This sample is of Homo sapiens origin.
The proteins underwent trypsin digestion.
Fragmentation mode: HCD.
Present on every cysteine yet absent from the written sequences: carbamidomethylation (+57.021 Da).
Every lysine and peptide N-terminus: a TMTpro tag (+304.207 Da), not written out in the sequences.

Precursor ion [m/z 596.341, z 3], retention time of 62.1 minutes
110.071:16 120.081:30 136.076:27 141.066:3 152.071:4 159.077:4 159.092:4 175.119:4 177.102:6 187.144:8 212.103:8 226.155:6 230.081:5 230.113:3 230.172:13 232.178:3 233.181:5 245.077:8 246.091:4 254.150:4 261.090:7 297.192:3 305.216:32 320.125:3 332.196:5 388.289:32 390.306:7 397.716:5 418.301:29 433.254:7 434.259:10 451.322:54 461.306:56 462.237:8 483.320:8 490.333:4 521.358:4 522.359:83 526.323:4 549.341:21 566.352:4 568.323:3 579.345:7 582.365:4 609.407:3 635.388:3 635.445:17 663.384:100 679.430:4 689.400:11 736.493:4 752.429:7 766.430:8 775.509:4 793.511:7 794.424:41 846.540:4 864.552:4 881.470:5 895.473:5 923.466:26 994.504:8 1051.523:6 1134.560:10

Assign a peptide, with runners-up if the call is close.
- IMNMEAGTLAK (prob. 99%)

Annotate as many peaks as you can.
141.07 internal GT-H2O
159.08 internal GT
212.10 internal AGT-H2O
230.11 internal AGT
246.09 internal MN
261.09 internal ME
305.22 tag ion
390.31 a(1)
418.30 b(1)
451.32 y(1)
522.36 y(2)
549.34 b(2)
635.39 a(3)
635.45 y(3)
663.38 b(3)
736.49 y(4)
766.43 a(4)
775.51 y(5)-H2O
793.51 y(5)
794.42 b(4)
846.54 y(6)-H2O
864.55 y(6)
895.47 a(5)
923.47 b(5)
994.50 b(6)
1051.52 b(7)
1134.56 b(8)-H2O

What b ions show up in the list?
b1, b2, b3, b4, b5, b6 and b7.

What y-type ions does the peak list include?
y1, y2, y3, y4, y5 and y6.

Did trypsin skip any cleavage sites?
None.

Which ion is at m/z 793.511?
At m/z 793.511: y(5), corresponding to the last 5 residues (GTLAK), charge 1+.